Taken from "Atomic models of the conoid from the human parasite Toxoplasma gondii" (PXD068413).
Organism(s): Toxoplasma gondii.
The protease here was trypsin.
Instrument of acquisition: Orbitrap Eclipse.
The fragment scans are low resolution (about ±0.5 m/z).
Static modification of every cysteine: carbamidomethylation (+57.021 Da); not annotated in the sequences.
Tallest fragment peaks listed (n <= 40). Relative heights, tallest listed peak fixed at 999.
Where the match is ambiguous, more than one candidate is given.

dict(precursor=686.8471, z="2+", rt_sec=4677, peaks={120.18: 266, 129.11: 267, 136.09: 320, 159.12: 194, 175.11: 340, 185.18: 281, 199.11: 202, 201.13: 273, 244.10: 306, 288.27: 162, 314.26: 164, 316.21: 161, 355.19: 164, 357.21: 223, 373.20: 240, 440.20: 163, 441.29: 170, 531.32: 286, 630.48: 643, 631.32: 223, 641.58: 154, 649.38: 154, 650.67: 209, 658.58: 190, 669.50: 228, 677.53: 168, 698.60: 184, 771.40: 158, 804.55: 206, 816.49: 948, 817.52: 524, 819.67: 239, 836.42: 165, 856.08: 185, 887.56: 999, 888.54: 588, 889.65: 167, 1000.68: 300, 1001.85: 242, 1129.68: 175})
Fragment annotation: 159.12 -> imm(W) | 175.11 -> y1 | 244.10 -> b3 | 288.27 -> y2 | 355.19 -> b4-18 | 373.20 -> b4 | 531.32 -> y4 | 630.48 -> y5 | 631.32 -> y5 13C | 649.38 -> y11-18^2 | 658.58 -> y11^2 | 816.49 -> y6 | 817.52 -> y6 13C | 887.56 -> y7 | 888.54 -> y7 13C | 1000.68 -> y8 | 1001.85 -> y8 13C | 1129.68 -> y9
Ranked matches:
1. GDAELAWVNELR [99%]
Chemical formula: C60H93N17O20; Mass error: +1.0 ppm; Intensity explained: 59%; Protein match: Spc97 / Spc98 family protein (TGME49_310130, A0A125YY96); Location: 632-643; Protein's organism: Toxoplasma gondii; Order taken from the database: D2-A3, N9-E10